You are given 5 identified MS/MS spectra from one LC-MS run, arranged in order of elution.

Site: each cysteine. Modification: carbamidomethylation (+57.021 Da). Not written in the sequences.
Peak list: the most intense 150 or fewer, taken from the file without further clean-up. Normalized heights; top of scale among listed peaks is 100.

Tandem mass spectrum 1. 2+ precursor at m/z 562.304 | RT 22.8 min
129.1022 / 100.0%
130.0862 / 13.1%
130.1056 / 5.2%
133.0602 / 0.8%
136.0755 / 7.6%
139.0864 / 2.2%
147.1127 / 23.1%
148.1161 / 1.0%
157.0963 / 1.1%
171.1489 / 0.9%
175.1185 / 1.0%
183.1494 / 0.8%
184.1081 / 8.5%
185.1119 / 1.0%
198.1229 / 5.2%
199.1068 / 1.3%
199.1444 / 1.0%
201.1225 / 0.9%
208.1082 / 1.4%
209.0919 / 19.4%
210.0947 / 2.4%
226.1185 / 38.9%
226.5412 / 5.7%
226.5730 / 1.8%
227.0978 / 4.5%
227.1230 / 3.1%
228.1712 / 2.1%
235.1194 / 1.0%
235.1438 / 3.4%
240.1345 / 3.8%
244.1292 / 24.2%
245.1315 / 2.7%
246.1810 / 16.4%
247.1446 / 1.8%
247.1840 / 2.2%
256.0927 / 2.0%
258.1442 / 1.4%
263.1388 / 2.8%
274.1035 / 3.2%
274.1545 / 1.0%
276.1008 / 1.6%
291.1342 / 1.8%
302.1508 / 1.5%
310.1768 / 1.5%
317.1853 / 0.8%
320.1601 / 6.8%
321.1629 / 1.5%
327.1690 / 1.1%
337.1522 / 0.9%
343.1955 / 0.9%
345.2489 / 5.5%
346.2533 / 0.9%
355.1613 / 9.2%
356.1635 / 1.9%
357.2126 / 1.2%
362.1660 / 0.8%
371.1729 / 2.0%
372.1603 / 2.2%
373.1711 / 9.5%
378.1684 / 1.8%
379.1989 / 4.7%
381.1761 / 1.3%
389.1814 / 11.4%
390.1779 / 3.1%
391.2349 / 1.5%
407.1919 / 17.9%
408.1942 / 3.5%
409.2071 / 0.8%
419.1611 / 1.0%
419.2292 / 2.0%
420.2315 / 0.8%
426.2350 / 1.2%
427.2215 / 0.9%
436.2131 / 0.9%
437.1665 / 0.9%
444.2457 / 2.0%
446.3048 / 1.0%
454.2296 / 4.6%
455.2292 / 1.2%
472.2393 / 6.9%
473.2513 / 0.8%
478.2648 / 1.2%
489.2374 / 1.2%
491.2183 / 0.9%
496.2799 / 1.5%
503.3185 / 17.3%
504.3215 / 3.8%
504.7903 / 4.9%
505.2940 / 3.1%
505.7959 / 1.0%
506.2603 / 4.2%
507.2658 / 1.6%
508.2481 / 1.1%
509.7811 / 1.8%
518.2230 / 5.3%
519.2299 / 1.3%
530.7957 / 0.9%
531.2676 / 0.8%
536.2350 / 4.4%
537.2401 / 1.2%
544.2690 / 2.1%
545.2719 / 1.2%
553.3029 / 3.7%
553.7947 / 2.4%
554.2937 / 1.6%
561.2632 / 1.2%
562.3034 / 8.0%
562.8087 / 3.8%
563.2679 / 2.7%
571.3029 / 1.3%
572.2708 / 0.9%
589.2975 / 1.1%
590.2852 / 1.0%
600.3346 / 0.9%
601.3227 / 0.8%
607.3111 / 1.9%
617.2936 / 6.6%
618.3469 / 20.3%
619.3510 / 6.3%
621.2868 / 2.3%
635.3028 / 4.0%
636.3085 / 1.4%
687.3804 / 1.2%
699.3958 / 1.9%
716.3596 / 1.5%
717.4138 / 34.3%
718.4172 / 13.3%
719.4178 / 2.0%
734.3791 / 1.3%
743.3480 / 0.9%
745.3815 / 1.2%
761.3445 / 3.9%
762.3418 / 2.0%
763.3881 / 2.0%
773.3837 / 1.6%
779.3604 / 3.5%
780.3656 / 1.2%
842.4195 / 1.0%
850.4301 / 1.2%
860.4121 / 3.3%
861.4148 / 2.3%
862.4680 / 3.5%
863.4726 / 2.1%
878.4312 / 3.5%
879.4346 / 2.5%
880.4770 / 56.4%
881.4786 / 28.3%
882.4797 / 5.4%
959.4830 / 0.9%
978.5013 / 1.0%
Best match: DKYVDGTVVK, 0.99
Source protein: Aminomethyltransferase (gcvT, A0ABX5QRT6)
Protein positions: 409-418
Measured neutral mass: 1122.593 Da
Residues the ladder does not order: G6-T7
Annotation:
129.1022 → y1-H2O+
130.0862 → y1-NH3+
130.1056 → y1-H2O+ 13C
136.0755 → immonium Y
147.1127 → y1+
148.1161 → y1+ 13C
171.1489 → int. VV-CO
199.1444 → int. VV
201.1225 → int. TV
226.1185 → b2-H2O+
228.1712 → y2-H2O+
235.1438 → int. YV-CO
240.1345 → int. GTV-H2O
244.1292 → b2+
245.1315 → b2+ 13C
246.1810 → y2+
247.1840 → y2+ 13C
256.0927 → int. DGT-H2O
258.1442 → int. GTV
263.1388 → int. YV
274.1035 → int. DGT
345.2489 → y3+
346.2533 → y3+ 13C
357.2126 → int. GTVV
373.1711 → int. VDGT
378.1684 → int. YVD
379.1989 → a3+
381.1761 → b7-H2O++
389.1814 → b3-H2O+
390.1779 → b7++
391.2349 → int. KYV
407.1919 → b3+
408.1942 → b3+ 13C
478.2648 → a4+
489.2374 → b4-NH3+
496.2799 → y9-NH3++
503.3185 → y5+
504.3215 → y5+ 13C
504.7903 → y9++
505.2940 → y9++ 13C
505.7959 → y9++ 13C2
506.2603 → b4+
507.2658 → b4+ 13C
553.3029 → parent-H2O++
553.7947 → parent-NH3++
554.2937 → parent-NH3++ 13C
562.3034 → parent++
562.8087 → parent++ 13C
600.3346 → y6-H2O+
601.3227 → y6-NH3+
618.3469 → y6+
619.3510 → y6+ 13C
621.2868 → b5+
717.4138 → y7+
718.4172 → y7+ 13C
719.4178 → y7+ 13C2
761.3445 → b7-H2O+
762.3418 → b7-H2O+ 13C
779.3604 → b7+
780.3656 → b7+ 13C
850.4301 → a8+
860.4121 → b8-H2O+
861.4148 → b8-H2O+ 13C
862.4680 → y8-H2O+
863.4726 → y8-H2O+ 13C
878.4312 → b8+
879.4346 → b8+ 13C
880.4770 → y8+
881.4786 → y8+ 13C
882.4797 → y8+ 13C2
959.4830 → b9-H2O+

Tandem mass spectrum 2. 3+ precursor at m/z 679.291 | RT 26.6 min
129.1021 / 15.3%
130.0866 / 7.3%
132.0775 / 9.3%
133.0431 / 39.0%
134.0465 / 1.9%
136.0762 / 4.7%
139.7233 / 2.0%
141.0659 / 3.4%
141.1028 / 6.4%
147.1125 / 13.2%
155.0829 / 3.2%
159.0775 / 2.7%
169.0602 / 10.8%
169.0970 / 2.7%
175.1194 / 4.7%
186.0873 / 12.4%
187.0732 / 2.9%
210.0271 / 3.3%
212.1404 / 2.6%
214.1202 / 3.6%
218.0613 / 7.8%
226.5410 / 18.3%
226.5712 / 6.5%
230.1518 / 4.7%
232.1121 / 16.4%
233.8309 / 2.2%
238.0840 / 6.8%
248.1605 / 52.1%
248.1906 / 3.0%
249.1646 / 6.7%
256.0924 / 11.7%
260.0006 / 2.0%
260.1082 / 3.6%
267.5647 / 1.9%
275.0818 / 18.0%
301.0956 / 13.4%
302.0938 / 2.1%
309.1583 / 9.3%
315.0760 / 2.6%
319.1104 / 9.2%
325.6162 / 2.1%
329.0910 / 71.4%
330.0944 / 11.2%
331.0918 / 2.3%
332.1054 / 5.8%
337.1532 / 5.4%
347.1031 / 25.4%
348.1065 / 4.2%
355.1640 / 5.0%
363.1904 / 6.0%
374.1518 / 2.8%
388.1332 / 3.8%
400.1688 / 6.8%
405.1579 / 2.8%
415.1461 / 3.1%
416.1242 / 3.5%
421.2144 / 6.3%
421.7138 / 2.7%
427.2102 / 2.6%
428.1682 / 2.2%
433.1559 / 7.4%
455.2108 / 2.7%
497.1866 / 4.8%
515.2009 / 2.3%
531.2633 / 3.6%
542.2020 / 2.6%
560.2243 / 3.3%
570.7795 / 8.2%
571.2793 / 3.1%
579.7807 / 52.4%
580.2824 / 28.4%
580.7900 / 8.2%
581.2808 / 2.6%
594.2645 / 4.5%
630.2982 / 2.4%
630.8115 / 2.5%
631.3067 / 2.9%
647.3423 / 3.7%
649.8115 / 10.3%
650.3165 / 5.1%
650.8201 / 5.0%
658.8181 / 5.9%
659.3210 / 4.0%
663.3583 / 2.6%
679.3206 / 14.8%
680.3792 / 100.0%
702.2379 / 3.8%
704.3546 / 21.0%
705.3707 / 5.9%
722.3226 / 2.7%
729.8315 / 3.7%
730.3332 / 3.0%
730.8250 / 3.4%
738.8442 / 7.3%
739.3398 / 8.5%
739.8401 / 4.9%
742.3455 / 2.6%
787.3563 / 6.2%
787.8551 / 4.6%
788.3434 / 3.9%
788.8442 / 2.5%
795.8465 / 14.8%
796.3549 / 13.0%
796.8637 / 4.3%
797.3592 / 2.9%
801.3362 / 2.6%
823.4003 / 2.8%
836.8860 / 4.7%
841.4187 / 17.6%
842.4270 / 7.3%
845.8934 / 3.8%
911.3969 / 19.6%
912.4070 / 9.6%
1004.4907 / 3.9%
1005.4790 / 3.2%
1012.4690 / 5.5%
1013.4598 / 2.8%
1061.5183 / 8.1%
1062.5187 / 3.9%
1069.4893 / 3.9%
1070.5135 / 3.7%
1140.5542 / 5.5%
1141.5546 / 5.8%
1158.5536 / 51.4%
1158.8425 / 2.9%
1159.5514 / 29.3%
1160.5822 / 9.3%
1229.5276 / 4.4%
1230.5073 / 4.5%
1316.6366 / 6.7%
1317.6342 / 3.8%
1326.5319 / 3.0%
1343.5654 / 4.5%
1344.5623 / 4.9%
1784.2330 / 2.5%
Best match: EGCVNCGTPGYHGGNLDTK, 0.99
Source protein: Acetamidase (CBS1_08860, A0ABX5QTK5)
Protein positions: 143-161
Measured neutral mass: 2034.851 Da
Residues the ladder does not order: E1-G2, G14-L16
Annotation:
129.1021 → y1-H2O+
130.0866 → y1-NH3+
133.0431 → immonium C(cam)
134.0465 → immonium C(cam) 13C
136.0762 → immonium Y
147.1125 → y1+
155.0829 → int. PG
159.0775 → a2+
169.0602 → b2-H2O+
187.0732 → b2+
214.1202 → int. VN
218.0613 → int. GC
230.1518 → y2-H2O+
232.1121 → int. CV-CO
248.1605 → y2+
249.1646 → y2+ 13C
260.1082 → int. CV
275.0818 → int. NC
319.1104 → a3+
329.0910 → b3-H2O+
330.0944 → b3-H2O+ 13C
332.1054 → int. NCG
347.1031 → b3+
348.1065 → b3+ 13C
363.1904 → y3+
374.1518 → int. CVN
421.2144 → y8++
421.7138 → y8++ 13C
428.1682 → b4-H2O+
433.1559 → int. NCGT
531.2633 → y10++
542.2020 → b5-H2O+
560.2243 → b5+
570.7795 → y11-H2O++
571.2793 → y11-H2O++ 13C
579.7807 → y11++
580.2824 → y11++ 13C
630.2982 → y12++
647.3423 → y6+
649.8115 → y13-H2O++
650.3165 → y13-H2O++ 13C
650.8201 → y13-H2O++ 13C2
658.8181 → y13++
659.3210 → y13++ 13C
702.2379 → b6-H2O+
704.3546 → y7+
729.8315 → y14-H2O++
730.3332 → y14-H2O++ 13C
738.8442 → y14++
739.3398 → y14++ 13C
739.8401 → y14++ 13C2
787.3563 → y15-NH3++
787.8551 → y15-NH3++ 13C
795.8465 → y15++
796.3549 → y15++ 13C
796.8637 → y15++ 13C2
797.3592 → y15++ 13C3
823.4003 → y8-H2O+
836.8860 → y16-NH3++
841.4187 → y8+
842.4270 → y8+ 13C
1004.4907 → y9+
1061.5183 → y10+
1062.5187 → y10+ 13C
1140.5542 → y11-H2O+
1141.5546 → y11-NH3+
1158.5536 → y11+
1159.5514 → y11+ 13C
1316.6366 → y13+
1317.6342 → y13+ 13C

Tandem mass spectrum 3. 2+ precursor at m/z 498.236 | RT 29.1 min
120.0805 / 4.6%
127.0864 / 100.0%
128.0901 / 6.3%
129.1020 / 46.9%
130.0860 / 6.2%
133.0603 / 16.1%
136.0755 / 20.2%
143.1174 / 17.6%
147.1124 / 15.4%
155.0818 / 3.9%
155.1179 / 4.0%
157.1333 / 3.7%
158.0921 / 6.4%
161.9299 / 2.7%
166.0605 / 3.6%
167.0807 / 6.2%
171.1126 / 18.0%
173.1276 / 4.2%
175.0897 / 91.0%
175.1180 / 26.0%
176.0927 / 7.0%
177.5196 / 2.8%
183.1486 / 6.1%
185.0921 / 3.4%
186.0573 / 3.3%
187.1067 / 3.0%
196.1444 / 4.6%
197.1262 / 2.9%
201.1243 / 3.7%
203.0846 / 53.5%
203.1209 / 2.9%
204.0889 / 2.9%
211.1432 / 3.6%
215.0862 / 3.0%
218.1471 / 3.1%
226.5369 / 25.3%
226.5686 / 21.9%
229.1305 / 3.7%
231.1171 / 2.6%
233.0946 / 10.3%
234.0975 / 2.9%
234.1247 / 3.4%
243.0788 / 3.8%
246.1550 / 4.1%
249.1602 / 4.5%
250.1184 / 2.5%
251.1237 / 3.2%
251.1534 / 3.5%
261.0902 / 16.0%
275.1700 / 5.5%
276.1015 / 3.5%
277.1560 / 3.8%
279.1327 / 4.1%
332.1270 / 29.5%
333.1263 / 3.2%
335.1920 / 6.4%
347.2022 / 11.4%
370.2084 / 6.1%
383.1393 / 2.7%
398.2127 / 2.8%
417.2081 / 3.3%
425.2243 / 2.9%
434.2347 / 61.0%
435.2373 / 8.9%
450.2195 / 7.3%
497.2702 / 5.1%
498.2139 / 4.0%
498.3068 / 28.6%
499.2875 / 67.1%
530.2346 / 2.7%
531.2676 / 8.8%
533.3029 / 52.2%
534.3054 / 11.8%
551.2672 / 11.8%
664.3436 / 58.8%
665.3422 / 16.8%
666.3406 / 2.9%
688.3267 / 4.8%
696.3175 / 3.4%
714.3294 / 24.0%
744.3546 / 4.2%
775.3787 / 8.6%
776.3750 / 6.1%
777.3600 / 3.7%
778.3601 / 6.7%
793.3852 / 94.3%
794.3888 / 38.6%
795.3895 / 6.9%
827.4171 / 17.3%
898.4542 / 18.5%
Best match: AMEMVSTAR, 0.99
Source protein: ATP synthase gamma chain (atpG, A0AAE5XDN5)
Protein positions: 25-33
Measured neutral mass: 994.457 Da
Residues the ladder does not order: A1-M2
Annotation:
158.0921 → y1-NH3+
175.0897 → a2+
175.1180 → y1+
176.0927 → a2+ 13C
187.1067 → int. VS
203.0846 → b2+
203.1209 → int. MV-CO
204.0889 → b2+ 13C
229.1305 → y2-NH3+
231.1171 → int. MV
233.0946 → int. ME-CO
234.0975 → int. ME-CO 13C
243.0788 → int. ME-H2O
246.1550 → y2+
261.0902 → int. ME
332.1270 → b3+
347.2022 → y3+
417.2081 → y4-NH3+
434.2347 → y4+
435.2373 → y4+ 13C
533.3029 → y5+
534.3054 → y5+ 13C
664.3436 → y6+
665.3422 → y6+ 13C
666.3406 → y6+ 13C2
775.3787 → y7-H2O+
776.3750 → y7-H2O+ 13C
793.3852 → y7+
794.3888 → y7+ 13C
795.3895 → y7+ 13C2

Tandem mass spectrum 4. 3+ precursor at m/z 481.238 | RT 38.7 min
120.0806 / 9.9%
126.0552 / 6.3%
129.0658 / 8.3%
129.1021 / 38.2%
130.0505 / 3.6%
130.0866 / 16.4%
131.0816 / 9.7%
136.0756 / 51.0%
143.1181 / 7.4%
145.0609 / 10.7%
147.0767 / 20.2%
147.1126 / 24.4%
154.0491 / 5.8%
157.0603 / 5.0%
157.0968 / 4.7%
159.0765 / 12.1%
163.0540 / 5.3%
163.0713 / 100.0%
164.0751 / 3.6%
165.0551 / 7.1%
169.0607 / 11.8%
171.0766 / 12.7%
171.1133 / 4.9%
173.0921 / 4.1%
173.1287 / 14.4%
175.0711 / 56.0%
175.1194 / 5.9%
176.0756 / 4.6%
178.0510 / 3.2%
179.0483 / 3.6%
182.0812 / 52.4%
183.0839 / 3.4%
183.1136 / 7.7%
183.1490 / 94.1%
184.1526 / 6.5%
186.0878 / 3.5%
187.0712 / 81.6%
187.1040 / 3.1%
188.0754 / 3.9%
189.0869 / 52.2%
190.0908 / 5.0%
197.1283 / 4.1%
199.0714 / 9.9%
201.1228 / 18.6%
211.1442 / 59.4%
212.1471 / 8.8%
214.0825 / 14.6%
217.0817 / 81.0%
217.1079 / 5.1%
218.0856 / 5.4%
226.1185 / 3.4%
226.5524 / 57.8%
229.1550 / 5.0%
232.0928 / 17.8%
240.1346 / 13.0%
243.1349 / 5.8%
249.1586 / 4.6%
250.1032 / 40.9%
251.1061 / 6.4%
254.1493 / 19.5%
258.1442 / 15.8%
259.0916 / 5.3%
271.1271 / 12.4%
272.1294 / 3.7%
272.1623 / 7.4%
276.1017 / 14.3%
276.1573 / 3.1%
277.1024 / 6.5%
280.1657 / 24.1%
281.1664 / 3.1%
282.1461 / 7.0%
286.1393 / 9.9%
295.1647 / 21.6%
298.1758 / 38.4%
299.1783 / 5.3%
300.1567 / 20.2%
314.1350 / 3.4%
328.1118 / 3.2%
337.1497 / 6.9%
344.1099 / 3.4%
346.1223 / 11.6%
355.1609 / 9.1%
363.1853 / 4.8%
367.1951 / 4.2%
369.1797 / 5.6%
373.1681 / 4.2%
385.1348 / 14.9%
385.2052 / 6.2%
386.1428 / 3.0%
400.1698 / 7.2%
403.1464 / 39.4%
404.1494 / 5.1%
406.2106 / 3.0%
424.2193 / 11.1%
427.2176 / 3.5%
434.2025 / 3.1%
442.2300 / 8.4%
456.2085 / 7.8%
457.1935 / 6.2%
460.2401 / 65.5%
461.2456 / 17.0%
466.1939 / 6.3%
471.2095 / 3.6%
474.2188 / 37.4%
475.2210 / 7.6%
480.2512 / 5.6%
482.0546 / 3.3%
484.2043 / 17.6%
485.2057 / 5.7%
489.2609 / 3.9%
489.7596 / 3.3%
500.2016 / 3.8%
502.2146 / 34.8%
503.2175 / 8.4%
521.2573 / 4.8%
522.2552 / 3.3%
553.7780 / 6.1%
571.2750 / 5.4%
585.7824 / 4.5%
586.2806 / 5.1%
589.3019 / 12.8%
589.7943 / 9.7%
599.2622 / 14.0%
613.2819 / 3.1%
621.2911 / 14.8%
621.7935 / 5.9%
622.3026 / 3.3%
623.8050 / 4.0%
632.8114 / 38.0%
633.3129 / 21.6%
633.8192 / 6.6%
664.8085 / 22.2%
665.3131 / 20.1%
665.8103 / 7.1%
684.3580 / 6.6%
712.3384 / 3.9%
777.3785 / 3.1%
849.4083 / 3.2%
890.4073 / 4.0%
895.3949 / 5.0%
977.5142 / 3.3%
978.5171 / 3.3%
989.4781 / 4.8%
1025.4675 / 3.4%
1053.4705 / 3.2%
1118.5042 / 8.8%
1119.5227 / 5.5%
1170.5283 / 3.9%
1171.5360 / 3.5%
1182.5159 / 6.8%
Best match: ISAEGLREM[Oxidation]YEK, 0.90
Source protein: Glutamyl-tRNA(Gln) amidotransferase subunit A (gatA, A0ABX5QSR1)
Protein positions: 317-328
Measured neutral mass: 1440.692 Da
Residues the ladder does not order: G5-Y10
Annotation:
129.1021 → y1-H2O+
130.0866 → y1-NH3+
136.0756 → immonium Y
147.1126 → y1+
173.1287 → a2+
183.1136 → b2-H2O+
201.1228 → b2+
254.1493 → b3-H2O+
258.1442 → y2-H2O+
272.1623 → b3+
276.1573 → y2+
521.2573 → y8++
522.2552 → y4-CH4SO+
553.7780 → y9-CH4SO++
585.7824 → y9++
586.2806 → y9++ 13C
621.2911 → y10++
621.7935 → y10++ 13C
632.8114 → y11-CH4SO++
633.3129 → y11-CH4SO++ 13C
633.8192 → y11-CH4SO++ 13C2
664.8085 → y11++
665.3131 → y11++ 13C
665.8103 → y11++ 13C2
1170.5283 → y9+
1171.5360 → y9+ 13C

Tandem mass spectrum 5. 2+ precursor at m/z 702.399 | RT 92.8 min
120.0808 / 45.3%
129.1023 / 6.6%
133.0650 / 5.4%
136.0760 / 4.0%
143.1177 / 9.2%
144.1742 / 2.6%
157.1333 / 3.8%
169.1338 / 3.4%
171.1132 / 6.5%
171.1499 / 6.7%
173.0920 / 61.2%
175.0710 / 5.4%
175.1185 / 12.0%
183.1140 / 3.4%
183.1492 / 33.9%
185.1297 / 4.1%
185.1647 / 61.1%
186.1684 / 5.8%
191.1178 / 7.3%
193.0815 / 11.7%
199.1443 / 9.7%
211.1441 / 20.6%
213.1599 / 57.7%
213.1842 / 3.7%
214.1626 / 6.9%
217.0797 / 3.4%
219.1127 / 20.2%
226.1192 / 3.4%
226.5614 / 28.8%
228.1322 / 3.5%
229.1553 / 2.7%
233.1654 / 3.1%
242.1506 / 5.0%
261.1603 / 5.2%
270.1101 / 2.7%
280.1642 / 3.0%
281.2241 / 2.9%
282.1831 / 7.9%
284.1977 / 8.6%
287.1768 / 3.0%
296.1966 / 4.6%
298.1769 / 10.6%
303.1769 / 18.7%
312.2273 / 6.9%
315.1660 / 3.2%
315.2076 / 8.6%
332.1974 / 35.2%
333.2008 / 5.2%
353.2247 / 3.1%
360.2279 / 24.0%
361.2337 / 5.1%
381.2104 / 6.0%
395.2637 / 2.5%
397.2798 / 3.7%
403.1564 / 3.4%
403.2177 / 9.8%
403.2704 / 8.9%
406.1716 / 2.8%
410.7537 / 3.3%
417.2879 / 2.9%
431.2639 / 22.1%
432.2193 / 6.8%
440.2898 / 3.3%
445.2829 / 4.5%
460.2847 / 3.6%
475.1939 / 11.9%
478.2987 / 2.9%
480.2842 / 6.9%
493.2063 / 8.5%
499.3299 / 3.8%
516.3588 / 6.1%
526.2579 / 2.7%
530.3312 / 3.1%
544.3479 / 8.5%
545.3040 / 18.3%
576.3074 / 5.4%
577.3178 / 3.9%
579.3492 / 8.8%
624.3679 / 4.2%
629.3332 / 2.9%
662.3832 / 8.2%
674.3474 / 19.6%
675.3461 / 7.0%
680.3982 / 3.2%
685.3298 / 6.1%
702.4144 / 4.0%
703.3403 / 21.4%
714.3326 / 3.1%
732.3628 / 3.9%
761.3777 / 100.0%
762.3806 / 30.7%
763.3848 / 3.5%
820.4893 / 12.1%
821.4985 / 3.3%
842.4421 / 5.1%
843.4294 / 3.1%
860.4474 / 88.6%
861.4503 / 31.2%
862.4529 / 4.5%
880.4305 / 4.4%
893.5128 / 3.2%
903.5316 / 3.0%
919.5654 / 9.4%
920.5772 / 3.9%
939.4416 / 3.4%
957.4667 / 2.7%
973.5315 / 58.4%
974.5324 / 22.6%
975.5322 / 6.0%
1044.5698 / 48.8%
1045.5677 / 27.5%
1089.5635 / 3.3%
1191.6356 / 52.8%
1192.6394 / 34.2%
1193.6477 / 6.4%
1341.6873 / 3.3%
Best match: VLFALVSEIEQR, 0.99
Source protein: GGDEF domain-containing protein (CBS1_02110, A0ABX5QQD4)
Protein positions: 168-179
Measured neutral mass: 1402.783 Da
Residues the ladder does not order: V1-L2
Annotation:
120.0808 → immonium F
157.1333 → int. AL-CO
175.1185 → y1+
185.1297 → int. AL
185.1647 → a2+
186.1684 → a2+ 13C
191.1178 → int. FA-CO
213.1599 → b2+
214.1626 → b2+ 13C
217.0797 → int. SE
219.1127 → int. FA
233.1654 → int. LF-CO
261.1603 → int. LF
284.1977 → int. ALV
303.1769 → y2+
332.1974 → int. LFA
333.2008 → int. LFA 13C
360.2279 → b3+
361.2337 → b3+ 13C
403.2704 → a4+
431.2639 → b4+
432.2193 → y3+
445.2829 → int. LFAL
544.3479 → b5+
545.3040 → y4+
674.3474 → y5+
675.3461 → y5+ 13C
761.3777 → y6+
762.3806 → y6+ 13C
763.3848 → y6+ 13C2
842.4421 → y7-H2O+
860.4474 → y7+
861.4503 → y7+ 13C
862.4529 → y7+ 13C2
973.5315 → y8+
974.5324 → y8+ 13C
975.5322 → y8+ 13C2
1044.5698 → y9+
1045.5677 → y9+ 13C
1191.6356 → y10+
1192.6394 → y10+ 13C
1193.6477 → y10+ 13C2

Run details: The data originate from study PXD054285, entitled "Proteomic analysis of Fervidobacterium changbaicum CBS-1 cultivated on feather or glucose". This sample is of Fervidobacterium changbaicum origin. Recorded for this sample: strain: CBS-1; genome: CP026721. Enzyme used for proteolysis: trypsin. The peptides were measured on Orbitrap Exploris 480.